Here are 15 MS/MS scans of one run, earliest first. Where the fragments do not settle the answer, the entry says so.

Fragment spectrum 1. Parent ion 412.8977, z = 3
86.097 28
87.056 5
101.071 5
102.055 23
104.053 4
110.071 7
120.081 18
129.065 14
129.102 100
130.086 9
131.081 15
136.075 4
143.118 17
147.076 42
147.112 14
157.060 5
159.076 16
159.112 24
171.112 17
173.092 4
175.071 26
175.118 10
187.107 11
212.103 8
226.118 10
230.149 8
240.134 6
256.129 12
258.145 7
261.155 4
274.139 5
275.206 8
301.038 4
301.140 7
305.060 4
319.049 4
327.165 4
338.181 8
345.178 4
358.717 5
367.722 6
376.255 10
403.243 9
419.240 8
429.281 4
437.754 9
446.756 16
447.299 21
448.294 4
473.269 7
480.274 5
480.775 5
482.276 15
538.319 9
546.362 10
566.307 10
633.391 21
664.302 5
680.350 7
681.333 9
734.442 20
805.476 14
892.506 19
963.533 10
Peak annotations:
147.112  y1 +K
275.206  y2 +K
376.255  y3 +T
447.299  y4 +A
546.362  y5 +V
633.391  y6 +S
734.442  y7 +T
367.722  y7²⁺
805.476  y8 +A
403.243  y8²⁺
892.506  y9 +S
446.756  y9²⁺
963.533  y10 +A
482.276  y10²⁺
175.071  b2 +SS
274.139  b3 +V
345.178  b4 +A
129.102  y1-H2O
130.086  y1-NH3
429.281  y4-H2O
358.717  y7-H2O²⁺
437.754  y9-H2O²⁺
473.269  y10-H2O²⁺
157.060  b2-H2O
256.129  b3-H2O
327.165  b4-H2O
147.076  a2
131.081  internal AS-CO
143.118  internal VA-CO
159.076  internal AS
159.112  internal SV-CO
171.112  internal VA
173.092  internal AT
187.107  internal SV
230.149  internal TK
240.134  internal SVA-H2O
258.145  internal SVA
Interpretation: SSVASATSVATKK (near certain, 99%)
Backbone bonds with an ion: 11 of 12
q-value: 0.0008
From protein: Ornithine aminotransferase, mitochondrial (OAT, P04181)
Species: Homo sapiens
Observed mass: 1235.671 Da

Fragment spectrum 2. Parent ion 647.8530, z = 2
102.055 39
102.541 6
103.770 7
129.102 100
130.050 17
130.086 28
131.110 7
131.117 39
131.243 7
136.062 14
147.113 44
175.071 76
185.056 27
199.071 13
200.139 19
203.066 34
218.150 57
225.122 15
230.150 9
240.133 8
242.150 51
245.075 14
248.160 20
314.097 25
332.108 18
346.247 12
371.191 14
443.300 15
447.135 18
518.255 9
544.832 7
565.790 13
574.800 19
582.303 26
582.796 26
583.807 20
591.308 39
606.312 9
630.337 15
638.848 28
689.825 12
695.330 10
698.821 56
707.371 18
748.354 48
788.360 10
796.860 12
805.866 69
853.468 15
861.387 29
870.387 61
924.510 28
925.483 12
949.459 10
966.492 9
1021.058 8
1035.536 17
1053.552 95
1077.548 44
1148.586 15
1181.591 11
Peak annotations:
147.113  y1 +K
218.150  y2 +A
346.247  y3 +K
853.468  y8
924.510  y9 +A
1053.552  y10 +E
591.308  y11²⁺ +Q
242.150  b2 +IQ
371.191  b3 +E
949.459  b9
1077.548  b10 +K
1148.586  b11 +A
574.800  b11²⁺
129.102  y1-H2O
130.086  y1-NH3
200.139  y2-H2O
1035.536  y10-H2O
582.303  y11-H2O²⁺
582.796  y11-NH3²⁺
225.122  b2-NH3
565.790  b11-H2O²⁺
638.848  parent-H2O²⁺
102.055  imm. E
Interpretation: IQEAGTEVVKAK, carrying a sodium ion in place of a proton (+21.982 Da) at an undetermined site (very likely, 90%)
Observed mass: 1293.691 Da

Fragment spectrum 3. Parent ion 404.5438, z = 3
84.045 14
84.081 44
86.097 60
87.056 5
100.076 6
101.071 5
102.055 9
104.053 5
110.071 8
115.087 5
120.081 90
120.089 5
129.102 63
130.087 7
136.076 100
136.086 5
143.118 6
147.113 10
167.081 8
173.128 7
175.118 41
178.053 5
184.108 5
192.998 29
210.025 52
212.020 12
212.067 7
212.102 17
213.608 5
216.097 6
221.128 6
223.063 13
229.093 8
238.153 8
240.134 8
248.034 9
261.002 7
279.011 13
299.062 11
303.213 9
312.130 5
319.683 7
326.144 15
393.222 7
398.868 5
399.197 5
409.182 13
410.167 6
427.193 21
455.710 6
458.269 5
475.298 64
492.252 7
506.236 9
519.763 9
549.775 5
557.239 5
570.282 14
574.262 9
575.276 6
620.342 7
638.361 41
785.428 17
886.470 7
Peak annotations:
175.118  y1 +R
303.213  y2 +K
475.298  y4 +AT
238.153  y4²⁺
638.361  y5 +Y
319.683  y5²⁺
785.428  y6 +F
393.222  y6²⁺
886.470  y7 +T
212.102  b2 +PN
326.144  b3 +N
427.193  b4 +T
574.262  b5 +F
458.269  y4-NH3
492.252  y8-NH3²⁺
409.182  b4-H2O
410.167  b4-NH3
557.239  b5-NH3
184.108  a2
399.197  a4
398.868  parent-NH3³⁺
216.097  internal NT
229.093  internal NN
84.081  imm. K-NH3
87.056  imm. N
120.081  imm. F
136.076  imm. Y
Interpretation: PNNTFYATKR (near certain, 99%)
Backbone bonds with an ion: 7 of 9
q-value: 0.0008
Observed mass: 1210.610 Da

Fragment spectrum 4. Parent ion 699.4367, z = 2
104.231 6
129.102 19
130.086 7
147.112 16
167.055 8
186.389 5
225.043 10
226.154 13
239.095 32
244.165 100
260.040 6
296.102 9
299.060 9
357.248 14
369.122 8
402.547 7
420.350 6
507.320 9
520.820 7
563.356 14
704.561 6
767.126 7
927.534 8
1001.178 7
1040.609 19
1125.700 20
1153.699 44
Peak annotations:
147.112  y1 +K
244.165  y2 +P
357.248  y3 +L
927.534  b8
1040.609  b9 +I
520.820  b9²⁺
1153.699  b10 +L
129.102  y1-H2O
130.086  y1-NH3
226.154  y2-H2O
1125.700  a10
Interpretation: INSLRKNTILPK isolated at M+1 (very likely, 85%)
Backbone bonds with an ion: 4 of 11
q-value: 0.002
Observed mass: 1396.859 Da (M+1 peak)

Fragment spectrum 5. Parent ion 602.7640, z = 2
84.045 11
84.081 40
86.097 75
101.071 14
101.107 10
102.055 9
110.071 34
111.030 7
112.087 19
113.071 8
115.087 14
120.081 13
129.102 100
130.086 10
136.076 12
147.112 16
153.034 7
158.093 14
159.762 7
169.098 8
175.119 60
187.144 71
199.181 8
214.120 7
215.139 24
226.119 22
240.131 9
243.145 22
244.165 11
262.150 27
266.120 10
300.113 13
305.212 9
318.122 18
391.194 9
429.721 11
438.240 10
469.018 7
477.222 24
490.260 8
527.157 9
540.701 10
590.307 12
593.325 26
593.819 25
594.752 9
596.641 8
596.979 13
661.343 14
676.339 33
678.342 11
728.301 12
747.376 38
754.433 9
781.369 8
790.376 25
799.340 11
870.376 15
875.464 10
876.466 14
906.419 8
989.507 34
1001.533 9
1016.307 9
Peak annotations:
175.119  y1 +R
477.222  y4 +AAC(+57.02)
590.307  y5 +I
661.343  y6 +A
300.113  b2 +C(+39.99)R
728.301  b6
799.340  b7 +A
870.376  b8 +A
158.093  y1-NH3
318.122  y2-NH3
527.157  b4-NH3
84.045  imm. E-H2O
86.097  imm. L/I
102.055  imm. E
112.087  imm. R-NH3
Interpretation: C(+39.99)RDEAIAAC(+57.02)R (likely, 75%)
Observed mass: 1203.513 Da

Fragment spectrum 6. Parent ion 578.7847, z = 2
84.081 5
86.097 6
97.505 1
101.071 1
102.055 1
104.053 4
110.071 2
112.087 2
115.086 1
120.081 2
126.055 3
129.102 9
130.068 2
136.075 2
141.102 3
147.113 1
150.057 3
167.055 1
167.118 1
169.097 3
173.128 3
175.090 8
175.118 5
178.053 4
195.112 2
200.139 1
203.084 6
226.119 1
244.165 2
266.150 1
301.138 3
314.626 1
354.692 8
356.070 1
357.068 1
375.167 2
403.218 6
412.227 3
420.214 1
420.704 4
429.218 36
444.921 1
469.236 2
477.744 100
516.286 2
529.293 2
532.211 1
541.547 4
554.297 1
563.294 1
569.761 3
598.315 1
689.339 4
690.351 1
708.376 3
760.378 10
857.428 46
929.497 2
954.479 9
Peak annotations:
150.057  y1 +M
375.167  y3 +PQ
689.339  y6 +SRA
760.378  y7 +A
857.428  y8 +P
429.218  y8²⁺
954.479  y9 +P
477.744  y9²⁺
203.084  b2 +MA
420.214  y8-H2O²⁺
420.704  y8-NH3²⁺
469.236  y9-NH3²⁺
175.090  a2
141.102  internal AP-CO
167.118  internal PP-CO
169.097  internal AP
195.112  internal PP
226.119  internal PQ
266.150  internal APP
412.227  internal PASR
101.071  imm. Q
104.053  imm. M
112.087  imm. R-NH3
Interpretation: MAPPASRAPQM (near certain, 99%)
Backbone bonds with an ion: 6 of 10
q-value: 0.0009
Observed mass: 1155.555 Da

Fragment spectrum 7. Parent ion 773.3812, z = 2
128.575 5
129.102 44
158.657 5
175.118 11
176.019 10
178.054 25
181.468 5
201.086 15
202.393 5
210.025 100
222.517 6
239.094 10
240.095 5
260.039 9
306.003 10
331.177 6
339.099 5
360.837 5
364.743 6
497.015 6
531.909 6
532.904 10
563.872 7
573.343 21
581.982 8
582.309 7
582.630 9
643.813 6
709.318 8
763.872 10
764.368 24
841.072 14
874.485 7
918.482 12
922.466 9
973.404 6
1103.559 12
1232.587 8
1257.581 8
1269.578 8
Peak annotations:
175.118  y1 +R
573.343  y4 +ERL
922.466  y7 +YAD
331.177  b3 +KMA
763.872  parent-H2O²⁺
764.368  parent-NH3²⁺
Interpretation: KMAYEYADERLR isolated at M+1 (very likely, 85%)
Backbone bonds with an ion: 4 of 11
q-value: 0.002
Observed mass: 1544.748 Da (M+1 peak)

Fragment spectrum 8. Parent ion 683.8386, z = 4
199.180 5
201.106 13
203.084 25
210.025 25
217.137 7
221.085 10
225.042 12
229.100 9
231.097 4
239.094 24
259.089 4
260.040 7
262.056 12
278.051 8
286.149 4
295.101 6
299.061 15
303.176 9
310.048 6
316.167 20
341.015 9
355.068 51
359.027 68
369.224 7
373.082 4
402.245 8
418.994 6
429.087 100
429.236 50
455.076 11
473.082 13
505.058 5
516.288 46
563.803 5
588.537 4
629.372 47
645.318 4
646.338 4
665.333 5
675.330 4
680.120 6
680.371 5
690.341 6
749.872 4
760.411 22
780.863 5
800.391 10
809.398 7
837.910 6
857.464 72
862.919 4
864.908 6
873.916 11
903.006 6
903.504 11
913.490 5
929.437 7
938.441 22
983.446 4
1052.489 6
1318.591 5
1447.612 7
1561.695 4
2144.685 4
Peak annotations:
303.176  y2 +QR
402.245  y3 +V
516.288  y4 +N
629.372  y5 +L
760.411  y6 +M
857.464  y7 +P
429.236  y7²⁺
203.084  b2 +AM
316.167  b3 +I
913.490  b8
809.398  b15²⁺
873.916  b16²⁺ +E
938.441  b17²⁺ +E
1052.489  b19²⁺ +PM
286.149  y2-NH3
749.872  b14-H2O²⁺
800.391  b15-H2O²⁺
864.908  b16-H2O²⁺
929.437  b17-H2O²⁺
201.106  internal PM-CO
229.100  internal PM
231.097  internal TE
Interpretation: AMIIAERQKN(+0.98)GDTSTEEPMLNVQR (likely, 80%)
Observed mass: 2731.325 Da

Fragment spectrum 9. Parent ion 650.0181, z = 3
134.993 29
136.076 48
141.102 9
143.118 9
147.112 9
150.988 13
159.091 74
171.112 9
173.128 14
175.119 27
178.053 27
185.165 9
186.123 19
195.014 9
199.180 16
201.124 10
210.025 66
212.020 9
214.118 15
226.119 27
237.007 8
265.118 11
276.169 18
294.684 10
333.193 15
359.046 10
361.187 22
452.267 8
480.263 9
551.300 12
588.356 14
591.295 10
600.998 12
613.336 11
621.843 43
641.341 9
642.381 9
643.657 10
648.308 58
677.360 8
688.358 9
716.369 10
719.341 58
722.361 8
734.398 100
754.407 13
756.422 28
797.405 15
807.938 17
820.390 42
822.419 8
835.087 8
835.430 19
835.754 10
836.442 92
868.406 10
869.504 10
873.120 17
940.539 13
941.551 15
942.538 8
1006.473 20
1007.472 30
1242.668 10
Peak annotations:
175.119  y1 +R
588.356  y5
294.684  y5²⁺
1242.668  y11
621.843  y11²⁺
734.398  y13²⁺ +PQ
807.938  y14²⁺ +F
836.442  y15²⁺ +G
276.169  b2 +FK
333.193  b3 +G
480.263  b4 +F
613.336  y11-NH3²⁺
677.360  y12-NH3²⁺
688.358  b6-NH3
452.267  a4
Interpretation: FKGFPQPILSEDGSRIR isolated at M+1 (very likely, 85%)
Backbone bonds with an ion: 6 of 16
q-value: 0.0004
From protein: Myoferlin (MYOF, Q9NZM1)
Species: Homo sapiens
Observed mass: 1947.032 Da (M+1 peak)

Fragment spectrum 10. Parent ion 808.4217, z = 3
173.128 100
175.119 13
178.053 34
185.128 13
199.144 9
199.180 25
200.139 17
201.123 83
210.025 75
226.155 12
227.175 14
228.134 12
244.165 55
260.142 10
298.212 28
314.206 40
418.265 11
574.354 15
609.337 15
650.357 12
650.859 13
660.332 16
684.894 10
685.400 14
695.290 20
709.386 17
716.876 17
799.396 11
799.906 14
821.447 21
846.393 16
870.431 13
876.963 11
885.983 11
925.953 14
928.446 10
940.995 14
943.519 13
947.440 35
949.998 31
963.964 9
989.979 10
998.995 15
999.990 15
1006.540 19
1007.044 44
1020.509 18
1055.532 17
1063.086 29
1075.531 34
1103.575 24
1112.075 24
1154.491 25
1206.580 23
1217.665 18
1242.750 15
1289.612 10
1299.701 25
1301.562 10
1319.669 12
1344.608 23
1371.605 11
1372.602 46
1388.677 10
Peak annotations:
418.265  y4
574.354  y6 +GV
1242.750  y12
870.431  y16²⁺
998.995  y18²⁺ +EQ
1055.532  y19²⁺ +I
1112.075  y20²⁺ +I
201.123  b2 +TV
314.206  b3 +I
1103.575  b20²⁺
200.139  y2-H2O
684.894  y14-H3PO4²⁺
821.447  y16-H3PO4²⁺
925.953  y17-NH3²⁺
949.998  y18-H3PO4²⁺
989.979  y18-H2O²⁺
1006.540  y19-H3PO4²⁺
1063.086  y20-H3PO4²⁺
1388.677  b12-H2O
173.128  a2
685.400  y14-H3PO4²⁺+i
1007.044  y19-H3PO4²⁺+i
Interpretation: TVIIEQSWGS(+79.97)PKVTKDGVTVAK (likely, 75%); TVIIEQSWGSPKVT(+79.97)KDGVTVAK (long shot, 10%)
The fragments leave the site open.
Observed mass: 2422.243 Da

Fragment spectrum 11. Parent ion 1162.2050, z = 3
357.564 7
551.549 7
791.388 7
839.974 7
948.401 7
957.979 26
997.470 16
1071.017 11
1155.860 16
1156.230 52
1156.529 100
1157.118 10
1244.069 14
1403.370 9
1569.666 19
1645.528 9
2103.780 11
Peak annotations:
997.470  y8
1569.666  y13
957.979  b17²⁺
1071.017  b19²⁺ +PE
1244.069  b22²⁺ +AC(+57.02)D
1155.860  parent-H2O³⁺
Interpretation: QRVAQAFREGENTQVAEPEAC(+57.02)DQMYESLAR isolated at M+1 (toss-up, 60%)
Observed mass: 3483.593 Da (M+1 peak)

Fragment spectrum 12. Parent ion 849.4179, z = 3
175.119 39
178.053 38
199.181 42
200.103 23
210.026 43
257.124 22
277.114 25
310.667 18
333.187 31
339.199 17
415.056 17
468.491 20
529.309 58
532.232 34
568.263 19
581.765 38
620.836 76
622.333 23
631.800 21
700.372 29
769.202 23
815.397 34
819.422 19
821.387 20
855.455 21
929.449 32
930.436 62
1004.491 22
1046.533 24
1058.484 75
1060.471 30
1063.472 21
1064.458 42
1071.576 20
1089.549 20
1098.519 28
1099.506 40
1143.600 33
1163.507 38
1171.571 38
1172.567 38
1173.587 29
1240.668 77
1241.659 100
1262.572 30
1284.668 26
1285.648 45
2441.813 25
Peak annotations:
175.119  y1 +R
333.187  y3 +GT
529.309  y5 +PV
700.372  y7 +GN
929.449  y9 +DN
1058.484  y10 +E
1171.571  y11 +I
1284.668  y12 +L
1064.458  b9
1163.507  b10 +V
1262.572  b11 +V
631.800  b11²⁺
1098.519  b20-H2O²⁺
1172.567  y11+i
Interpretation: MTPRFDSNN(+0.98)VVLIEDNGNPVGTR (toss-up, 50%); MTPRFDSN(+0.98)NVVLIEDNGNPVGTR (long shot, 30%)
The fragments leave the site open.
Observed mass: 2545.232 Da

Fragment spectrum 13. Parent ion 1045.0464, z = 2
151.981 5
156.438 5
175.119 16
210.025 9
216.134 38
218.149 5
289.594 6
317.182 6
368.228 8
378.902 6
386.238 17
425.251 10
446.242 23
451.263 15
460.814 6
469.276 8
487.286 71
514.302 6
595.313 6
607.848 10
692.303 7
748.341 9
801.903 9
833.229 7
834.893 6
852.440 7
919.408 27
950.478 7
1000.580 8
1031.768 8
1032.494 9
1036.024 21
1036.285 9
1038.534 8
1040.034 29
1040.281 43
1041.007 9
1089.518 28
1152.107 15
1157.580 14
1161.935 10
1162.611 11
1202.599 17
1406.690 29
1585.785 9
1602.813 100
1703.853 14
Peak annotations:
218.149  y2 +AK
446.242  y4 +PM
748.341  y7 +MGN
919.408  y9 +GN
1032.494  y10 +L
1089.518  y11 +G
1202.599  y12 +I
1406.690  y14 +GF
1602.813  y16 +PV
801.903  y16²⁺
1703.853  y17 +T
852.440  y17²⁺
386.238  b4
487.286  b5 +T
1000.580  b10
1585.785  y16-NH3
368.228  b4-H2O
469.276  b5-H2O
216.134  internal SK
317.182  internal SKT
514.302  internal PVGFI
Interpretation: VASKTPVGFIGLGNMGNPMAK (near certain, 99%)
Backbone bonds with an ion: 10 of 20
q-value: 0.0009
From protein: 3-hydroxyisobutyrate dehydrogenase, mitochondrial (HIBADH, P31937)
Species: Homo sapiens
Observed mass: 2088.078 Da

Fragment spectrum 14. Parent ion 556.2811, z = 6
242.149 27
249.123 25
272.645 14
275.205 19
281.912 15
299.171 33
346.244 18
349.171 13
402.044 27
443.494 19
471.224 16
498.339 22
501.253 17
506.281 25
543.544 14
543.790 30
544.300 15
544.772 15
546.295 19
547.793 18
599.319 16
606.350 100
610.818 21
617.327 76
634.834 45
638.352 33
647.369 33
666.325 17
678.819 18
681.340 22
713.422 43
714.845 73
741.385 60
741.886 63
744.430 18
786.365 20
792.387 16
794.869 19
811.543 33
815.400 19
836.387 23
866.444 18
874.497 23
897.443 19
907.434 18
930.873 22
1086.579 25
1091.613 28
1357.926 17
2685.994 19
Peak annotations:
275.205  y2 +KK
346.244  y3 +A
874.497  y8
506.281  y9²⁺ +H
634.834  y12²⁺ +DAA
714.845  y13²⁺ +C(+57.02)
681.340  y18³⁺
299.171  b3 +AIN
Interpretation: AINLAKSEMEMAHLYSLC(+57.02)DAAHAQTEVAKK isolated at M+2 (very likely, 90%)
Backbone bonds with an ion: 8 of 29
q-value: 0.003
Observed mass: 3331.643 Da (M+2 peak)

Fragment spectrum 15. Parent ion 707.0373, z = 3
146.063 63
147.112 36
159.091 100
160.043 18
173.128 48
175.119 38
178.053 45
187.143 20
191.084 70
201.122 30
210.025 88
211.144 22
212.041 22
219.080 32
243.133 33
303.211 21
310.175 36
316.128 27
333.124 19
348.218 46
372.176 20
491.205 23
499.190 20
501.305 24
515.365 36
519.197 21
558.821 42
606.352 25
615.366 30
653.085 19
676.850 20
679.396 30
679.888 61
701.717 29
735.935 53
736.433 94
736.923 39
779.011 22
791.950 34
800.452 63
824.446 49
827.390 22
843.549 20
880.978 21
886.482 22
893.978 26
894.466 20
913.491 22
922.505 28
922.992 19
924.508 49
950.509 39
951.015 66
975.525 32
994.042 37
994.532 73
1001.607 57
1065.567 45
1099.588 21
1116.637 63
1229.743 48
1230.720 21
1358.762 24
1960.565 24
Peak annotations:
147.112  y1 +K
303.211  y2 +R
515.365  y4 +LV
843.549  y7 +EAK
1001.607  y9 +GT
501.305  y9²⁺
1116.637  y10 +N(+0.98)
558.821  y10²⁺
1229.743  y11 +L
615.366  y11²⁺
1358.762  y12 +E
679.888  y12²⁺
736.433  y13²⁺ +L
893.978  y15²⁺ +WE
922.505  y16²⁺ +G
951.015  y17²⁺ +G
994.532  y18²⁺ +S
219.080  b2 +MS
333.124  b4 +GG
519.197  b5 +W
606.352  y11-H2O²⁺
791.950  y14-H2O²⁺
913.491  y16-H2O²⁺
191.084  a2
491.205  a5
243.133  internal EL
316.128  internal WE
372.176  internal ELE
159.091  imm. W
Interpretation: MSGGWELELN(+0.98)GTEAKLVRK (very likely, 90%)
Backbone bonds with an ion: 14 of 18
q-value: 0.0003
From protein: Complement component 1 Q subcomponent-binding protein, mitochondrial (C1QBP, Q07021)
Species: Homo sapiens
Observed mass: 2118.090 Da

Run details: Species in the dataset: Homo sapiens and Mus musculus. Digestion was done with trypsin. The instrument was Q Exactive.